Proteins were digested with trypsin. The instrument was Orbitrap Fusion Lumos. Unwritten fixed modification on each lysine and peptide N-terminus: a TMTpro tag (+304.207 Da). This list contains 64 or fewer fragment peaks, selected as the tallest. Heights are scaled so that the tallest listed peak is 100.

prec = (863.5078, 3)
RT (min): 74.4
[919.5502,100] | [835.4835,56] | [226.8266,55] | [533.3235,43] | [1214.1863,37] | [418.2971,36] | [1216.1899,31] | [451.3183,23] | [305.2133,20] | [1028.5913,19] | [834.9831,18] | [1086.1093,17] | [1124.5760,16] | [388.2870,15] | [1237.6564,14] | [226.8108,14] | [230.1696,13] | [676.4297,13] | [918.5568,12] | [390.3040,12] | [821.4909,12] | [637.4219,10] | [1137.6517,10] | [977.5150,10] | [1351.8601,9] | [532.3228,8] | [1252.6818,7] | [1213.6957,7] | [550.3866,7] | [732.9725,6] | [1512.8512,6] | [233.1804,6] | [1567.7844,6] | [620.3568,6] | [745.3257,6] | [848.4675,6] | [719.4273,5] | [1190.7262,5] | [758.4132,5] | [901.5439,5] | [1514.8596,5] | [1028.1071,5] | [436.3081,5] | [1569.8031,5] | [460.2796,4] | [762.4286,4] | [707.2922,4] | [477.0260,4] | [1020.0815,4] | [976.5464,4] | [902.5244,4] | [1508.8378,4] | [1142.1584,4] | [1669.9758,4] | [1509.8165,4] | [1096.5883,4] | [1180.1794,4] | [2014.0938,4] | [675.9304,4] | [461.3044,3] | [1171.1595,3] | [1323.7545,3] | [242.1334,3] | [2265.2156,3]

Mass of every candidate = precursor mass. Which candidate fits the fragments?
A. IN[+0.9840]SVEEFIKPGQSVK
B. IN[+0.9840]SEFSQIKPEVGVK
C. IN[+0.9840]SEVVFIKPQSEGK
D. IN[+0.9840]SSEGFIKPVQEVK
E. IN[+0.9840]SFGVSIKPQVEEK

A = IN[+0.9840]SVEEFIKPGQSVK.

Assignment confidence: 0.99
What each peak is: 305.2133 tag ion; 390.3040 a1; 418.2971 b1; 451.3183 y1; 460.2796 y6++; 533.3235 b2; 550.3866 y2; 620.3568 b3; 637.4219 y3; 676.4297 y7++; 719.4273 b4; 732.9725 y8++; 835.4835 b9++; 848.4675 b5; 901.5439 y6-H2O; 902.5244 y6-NH3; 919.5502 y6; 976.5464 b12++; 977.5150 b6; 1028.5913 y13++; 1086.1093 y14++; 1096.5883 a7; 1124.5760 b7; 1237.6564 b8; 1351.8601 y7; 1669.9758 b9